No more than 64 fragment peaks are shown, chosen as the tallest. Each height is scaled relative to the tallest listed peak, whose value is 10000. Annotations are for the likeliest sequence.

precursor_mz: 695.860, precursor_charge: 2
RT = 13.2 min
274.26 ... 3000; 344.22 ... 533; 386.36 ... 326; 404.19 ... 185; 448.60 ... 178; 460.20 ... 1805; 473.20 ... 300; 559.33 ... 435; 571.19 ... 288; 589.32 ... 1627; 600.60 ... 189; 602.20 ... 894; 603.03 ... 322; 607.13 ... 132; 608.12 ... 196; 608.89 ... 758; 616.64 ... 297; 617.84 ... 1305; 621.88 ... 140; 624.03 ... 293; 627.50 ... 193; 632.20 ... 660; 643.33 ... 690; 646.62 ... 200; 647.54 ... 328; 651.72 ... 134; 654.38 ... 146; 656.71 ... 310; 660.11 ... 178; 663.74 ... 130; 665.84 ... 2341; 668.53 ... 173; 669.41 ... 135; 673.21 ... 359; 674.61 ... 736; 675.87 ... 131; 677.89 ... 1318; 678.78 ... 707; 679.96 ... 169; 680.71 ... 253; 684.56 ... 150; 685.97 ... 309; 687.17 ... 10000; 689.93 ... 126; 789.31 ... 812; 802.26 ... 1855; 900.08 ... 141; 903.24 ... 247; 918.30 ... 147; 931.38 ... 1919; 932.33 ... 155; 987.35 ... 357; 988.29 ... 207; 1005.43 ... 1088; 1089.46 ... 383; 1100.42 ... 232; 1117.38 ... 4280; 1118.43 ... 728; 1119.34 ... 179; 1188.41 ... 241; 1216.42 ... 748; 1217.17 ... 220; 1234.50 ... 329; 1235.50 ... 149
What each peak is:
274.26 → y2
460.20 → y4
589.32 → y5
789.31 → y7
1005.43 → y9
473.20 → b2
602.20 → b3
673.21 → b4
802.26 → b5
931.38 → b6
1117.38 → b8
1216.42 → b9
571.19 → y5-H2O
987.35 → y9-H2O
1100.42 → b8-NH3
1089.46 → a8
687.17 → p-H2O^2
603.03 → b3 iso1
932.33 → b6 iso1
1118.43 → b8 iso1
Assignment: [TMT6plex]-RSEAEEGEVR
Probability: 0.99
Modified residues: a TMT 6/10/11-plex tag on the N-terminus; Chemical formula: C53[13C]4H96N17[15N]O22; Explained intensity: 66%; Bonds covered: 8 of 9; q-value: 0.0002; Protein match: Band 4.1-like protein 1 (Epb41l1, Q9Z2H5); Observed mass: 1389.705 Da

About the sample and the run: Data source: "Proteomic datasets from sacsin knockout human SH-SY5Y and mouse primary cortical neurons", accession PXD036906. Sample organism: Mus musculus. Protease for the digest: trypsin. The fragmentation method was CID. Fragment masses are of low resolution, good to about 0.5 m/z.